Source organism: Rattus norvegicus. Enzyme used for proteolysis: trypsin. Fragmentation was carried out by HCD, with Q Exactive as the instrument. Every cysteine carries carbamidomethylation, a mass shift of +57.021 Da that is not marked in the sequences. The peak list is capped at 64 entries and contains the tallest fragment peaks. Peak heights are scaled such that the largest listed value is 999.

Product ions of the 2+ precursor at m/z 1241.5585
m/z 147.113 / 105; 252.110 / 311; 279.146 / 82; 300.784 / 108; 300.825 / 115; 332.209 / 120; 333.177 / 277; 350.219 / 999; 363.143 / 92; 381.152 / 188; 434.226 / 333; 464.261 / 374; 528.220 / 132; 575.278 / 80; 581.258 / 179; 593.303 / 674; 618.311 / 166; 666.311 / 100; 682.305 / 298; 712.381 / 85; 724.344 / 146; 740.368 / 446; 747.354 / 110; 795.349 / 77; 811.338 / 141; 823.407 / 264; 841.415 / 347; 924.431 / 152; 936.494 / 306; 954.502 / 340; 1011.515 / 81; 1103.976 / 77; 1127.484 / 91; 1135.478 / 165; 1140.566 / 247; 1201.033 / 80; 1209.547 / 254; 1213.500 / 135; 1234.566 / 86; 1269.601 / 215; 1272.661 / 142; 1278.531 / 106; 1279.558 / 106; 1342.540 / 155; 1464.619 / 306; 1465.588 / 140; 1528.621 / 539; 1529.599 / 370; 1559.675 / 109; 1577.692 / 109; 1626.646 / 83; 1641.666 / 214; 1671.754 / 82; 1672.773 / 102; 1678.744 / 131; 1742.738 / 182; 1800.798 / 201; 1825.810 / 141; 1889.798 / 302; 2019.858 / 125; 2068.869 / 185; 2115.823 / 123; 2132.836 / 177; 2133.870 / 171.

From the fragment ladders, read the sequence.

At charge 2+, a precursor m/z of 1241.5585 gives a neutral mass of 2481.102 Da.

y series read C-terminus first; origin at water plus a proton (19.018):
y1 147.113: +128.095 = K
y ion 333.177: +186.064 = perhaps W, or A + D, or E + G (order unknown)
y ion 434.226: +101.049 = T
y ion 581.258: +147.032 = M(+15.99)
y ion 682.305: +101.047 = T
y ion 811.338: +129.033 = E
y ion 924.431: +113.093 = L/I
y ion 1213.500: +289.069 = perhaps C(+57.02) + E (order unknown)
y ion 1342.540: +129.040 = E
y ion 1528.621: +186.081 = perhaps W, or A + D, or E + G, or S + V (order unknown)
y ion 1742.738: +214.117 = perhaps L/I + T (order unknown)
y ion 1889.798: +147.060 = F
MH+ minus the last y ion: 592.31 = a gap, not read here

b series, N-terminal end first, starting from the mass of a proton (1.007):
b ion 350.219: +349.212 = a gap, not read here
b ion 464.261: +114.042 = N
b ion 593.303: +129.042 = E
b ion 740.368: +147.065 = F
b ion 841.415: +101.047 = T
b ion 954.502: +113.087 = L/I
b ion 1011.515: +57.013 = G
b ion 1140.566: +129.051 = E
b ion 1269.601: +129.035 = E
b ion 1671.754: +402.153 = a gap, not read here
b ion 1800.798: +129.044 = E

Reading, N- to C-terminus: [349.212]NEFTLGEE[289.069]LETM[Oxidation]T[186.064]K (unresolved stretches are given as masses). I and L are not distinguished.

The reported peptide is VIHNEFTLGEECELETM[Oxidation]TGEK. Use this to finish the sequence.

349.212 Da is VIH, whose residues add up to 349.211.
289.069 Da is C[Carbamidomethyl]E, whose residues add up to 289.073.
186.064 Da is GE, whose residues add up to 186.064.
Whole peptide: calculated 2481.104 Da, measured 2481.102.

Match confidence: very high, 99%
Peak assignments: {"y1": 147.11, "int HN": 252.11, "b3-H2O": 332.21, "y3": 333.18, "b3": 350.22, "int HNE-H2O": 363.14, "int HNE": 381.15, "y4": 434.23, "b4": 464.26, "int HNEF": 528.22, "y5": 581.26, "b5": 593.30, "y6-CH4SO": 618.31, "y6": 682.31, "b6": 740.37, "y7": 811.34, "b7-H2O": 823.41, "b7": 841.42, "y8": 924.43, "b8-H2O": 936.49, "b8": 954.50, "b9": 1011.52, "b19^2": 1103.98, "y19^2": 1135.48, "b10": 1140.57, "parent-CH4SO^2": 1209.55, "y10": 1213.50, "b11": 1269.60, "y11": 1342.54, "y13": 1528.62, "y14-CH4SO": 1577.69, "y14": 1641.67, "b14": 1671.75, "y15-CH4SO": 1678.74, "y15": 1742.74, "b15": 1800.80, "y16-CH4SO": 1825.81, "y16": 1889.80}